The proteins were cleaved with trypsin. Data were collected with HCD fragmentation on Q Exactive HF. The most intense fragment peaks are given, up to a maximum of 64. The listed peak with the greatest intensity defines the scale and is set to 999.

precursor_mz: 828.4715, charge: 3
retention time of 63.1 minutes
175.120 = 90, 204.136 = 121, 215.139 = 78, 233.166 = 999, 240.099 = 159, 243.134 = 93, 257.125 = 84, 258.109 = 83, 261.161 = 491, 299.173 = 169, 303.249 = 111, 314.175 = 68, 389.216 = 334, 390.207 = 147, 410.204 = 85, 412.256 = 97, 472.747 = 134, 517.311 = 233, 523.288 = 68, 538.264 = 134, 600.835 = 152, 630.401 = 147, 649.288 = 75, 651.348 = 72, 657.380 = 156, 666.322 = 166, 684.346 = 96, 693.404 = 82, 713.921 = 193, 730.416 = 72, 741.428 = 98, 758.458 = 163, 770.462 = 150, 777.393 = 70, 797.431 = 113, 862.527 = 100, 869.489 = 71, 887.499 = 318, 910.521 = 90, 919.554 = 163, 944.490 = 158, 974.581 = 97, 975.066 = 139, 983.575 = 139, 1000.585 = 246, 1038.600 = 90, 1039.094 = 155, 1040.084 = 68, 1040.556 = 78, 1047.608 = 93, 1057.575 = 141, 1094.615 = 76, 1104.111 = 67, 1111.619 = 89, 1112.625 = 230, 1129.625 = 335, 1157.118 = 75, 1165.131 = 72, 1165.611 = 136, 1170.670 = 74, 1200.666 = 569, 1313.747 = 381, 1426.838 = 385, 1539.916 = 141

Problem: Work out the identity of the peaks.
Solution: {"204.136": "y2+ +GK", "389.216": "y4+ +GQ", "517.311": "y5+ +K", "630.401": "y6+ +L", "758.458": "y7+ +Q", "887.499": "y8+ +E", "1000.585": "y9+ +L", "1129.625": "y10+ +E", "1200.666": "y11+ +A", "600.835": "y11++", "1313.747": "y12+ +L", "657.380": "y12++", "1426.838": "y13+ +L", "713.921": "y13++", "1539.916": "y14+ +I", "770.462": "y14++", "862.527": "y15++ +K(prop)", "919.554": "y16++ +N", "983.575": "y17++ +Q", "1047.608": "y18++ +Q", "261.161": "b2+ +FL", "390.207": "b3+ +E", "944.490": "b7+", "472.747": "b7++", "1057.575": "b8+ +I", "1170.670": "b9+ +L", "741.428": "y7-NH3+", "869.489": "y8-H2O+", "1111.619": "y10-H2O+", "974.581": "y17-H2O++", "975.066": "y17-NH3++", "1038.600": "y18-H2O++", "1040.556": "b8-NH3+", "1039.094": "b17-H2O++", "233.166": "a2+", "215.139": "LE-CO internal", "240.099": "EQ-H2O internal", "243.134": "LE internal", "257.125": "QQ internal", "258.109": "EQ internal", "299.173": "NK(prop) internal", "314.175": "LAE internal", "412.256": "NK(prop)I internal"}

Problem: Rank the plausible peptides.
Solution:
#1 FLEQQNK(prop)ILLAELEQLKGQGK (prob. 90%)

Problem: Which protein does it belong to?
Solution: Vimentin (VIM, P08670), residues 123 to 143.

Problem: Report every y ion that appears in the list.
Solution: y2, y4, y5, y6, y7, y8, y9, y10, y11, y12, y13, y14, y15, y16, y17 and y18.

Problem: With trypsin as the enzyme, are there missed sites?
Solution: Cleavage was missed after K17, for a total of 1.